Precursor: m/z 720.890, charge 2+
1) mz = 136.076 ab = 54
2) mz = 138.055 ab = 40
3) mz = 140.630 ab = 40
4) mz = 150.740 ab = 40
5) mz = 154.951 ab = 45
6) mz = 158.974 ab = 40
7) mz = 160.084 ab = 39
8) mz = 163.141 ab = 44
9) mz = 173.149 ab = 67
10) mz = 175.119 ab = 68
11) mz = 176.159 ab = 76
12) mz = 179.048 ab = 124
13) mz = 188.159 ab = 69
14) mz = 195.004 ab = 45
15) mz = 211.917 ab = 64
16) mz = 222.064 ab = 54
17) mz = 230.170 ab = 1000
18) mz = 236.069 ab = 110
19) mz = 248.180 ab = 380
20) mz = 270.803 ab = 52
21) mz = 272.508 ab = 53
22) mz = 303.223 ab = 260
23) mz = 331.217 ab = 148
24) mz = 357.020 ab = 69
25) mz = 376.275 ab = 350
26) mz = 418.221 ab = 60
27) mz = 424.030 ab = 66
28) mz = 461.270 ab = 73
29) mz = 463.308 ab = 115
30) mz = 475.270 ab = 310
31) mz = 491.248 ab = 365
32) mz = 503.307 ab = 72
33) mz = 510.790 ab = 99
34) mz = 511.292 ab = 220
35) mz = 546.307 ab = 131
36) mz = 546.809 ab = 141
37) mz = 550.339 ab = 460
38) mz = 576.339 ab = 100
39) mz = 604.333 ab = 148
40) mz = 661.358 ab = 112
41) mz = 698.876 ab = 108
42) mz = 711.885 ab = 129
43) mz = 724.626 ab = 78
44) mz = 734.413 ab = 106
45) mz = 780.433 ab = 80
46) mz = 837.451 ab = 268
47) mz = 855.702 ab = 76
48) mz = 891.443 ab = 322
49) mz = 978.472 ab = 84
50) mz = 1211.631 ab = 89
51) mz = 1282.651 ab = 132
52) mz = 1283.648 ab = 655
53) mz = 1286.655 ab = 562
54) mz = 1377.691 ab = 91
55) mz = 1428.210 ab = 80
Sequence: (tmt)-TC(cam)LGTESSK(tmt)
Chance of being right: 99%
Chemical formula: C54[13C]8H107N13[15N]2O21S | Calculated mass: 1439.7696 Da | Bond coverage: 7 of 8 | Protein match: Consortin (CNST, Q6PJW8) | Organism: Homo sapiens | Precursor neutral mass: 1439.765 Da
Peak identities: {"tag ion": 230.17, "a1+": 303.22, "b1+": 331.22, "y1+": 376.28, "y2+": 463.31, "b2+": 491.25, "y3+": 550.34, "a3+": 576.34, "b3+": 604.33, "b4+": 661.36, "parent-H2O++": 711.89, "y5+": 780.43, "y6+": 837.45, "b6+": 891.44, "b7+": 978.47}

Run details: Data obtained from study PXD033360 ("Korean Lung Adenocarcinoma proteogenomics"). The sample derives from Homo sapiens. Sample details: material: lung tissue; clinical group: never-smoker lung adenocarcinoma without EGFR or ALK alteration; extract: tryptic peptides, high-pH reversed-phase fraction, global proteome; fraction: 18. Proteolysis: trypsin. Recorded with HCD fragmentation (instrument: Q Exactive).